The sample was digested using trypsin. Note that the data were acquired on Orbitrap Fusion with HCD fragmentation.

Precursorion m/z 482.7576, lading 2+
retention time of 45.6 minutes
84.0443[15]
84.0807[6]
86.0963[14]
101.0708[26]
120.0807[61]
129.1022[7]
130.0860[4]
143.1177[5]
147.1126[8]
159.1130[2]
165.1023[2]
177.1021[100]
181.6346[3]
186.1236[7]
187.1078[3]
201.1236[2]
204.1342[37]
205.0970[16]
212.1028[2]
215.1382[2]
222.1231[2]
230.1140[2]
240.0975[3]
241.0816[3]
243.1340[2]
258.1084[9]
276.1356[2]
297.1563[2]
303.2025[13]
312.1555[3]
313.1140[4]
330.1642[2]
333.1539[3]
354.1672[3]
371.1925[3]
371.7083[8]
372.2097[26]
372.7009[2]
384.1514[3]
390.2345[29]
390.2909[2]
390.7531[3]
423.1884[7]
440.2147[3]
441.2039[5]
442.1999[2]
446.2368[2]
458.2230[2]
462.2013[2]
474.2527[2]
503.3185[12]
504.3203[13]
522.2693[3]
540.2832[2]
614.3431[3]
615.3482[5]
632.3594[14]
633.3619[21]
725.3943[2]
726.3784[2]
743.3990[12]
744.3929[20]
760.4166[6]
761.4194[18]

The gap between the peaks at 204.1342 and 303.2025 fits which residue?
Delta = 99.0683; match: valine (V) (residue mass 99.0684).

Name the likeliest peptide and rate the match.
- GFQEISVGK (confidence 0.99)

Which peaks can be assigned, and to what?
84.0443,immonium E-H2O
84.0807,immonium K-NH3
86.0963,immonium L/I
101.0708,immonium Q
120.0807,immonium F
129.1022,y(1)-H2O
130.0860,y(1)-NH3
147.1126,y(1)
177.1021,a(2)
186.1236,y(2)-H2O
187.1078,y(2)-NH3
201.1236,int(IS)
204.1342,y(2)
205.0970,b(2)
215.1382,int(EI-CO)
230.1140,int(QE-CO)
240.0975,int(QE-H2O)
243.1340,int(EI)
258.1084,int(QE)
276.1356,int(FQ)
303.2025,y(3)
312.1555,int(EIS-H2O)
330.1642,int(EIS)
333.1539,b(3)
371.1925,int(QEI)
371.7083,y(7)-H2O^2
390.2345,y(4)
458.2230,int(QEIS)
462.2013,b(4)
503.3185,y(5)
632.3594,y(6)
743.3990,y(7)-NH3
760.4166,y(7)

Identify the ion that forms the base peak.
The ion a(2) gives the peak at m/z 177.1021; it corresponds to the first 2 residues (GF), charge 1+, minus CO.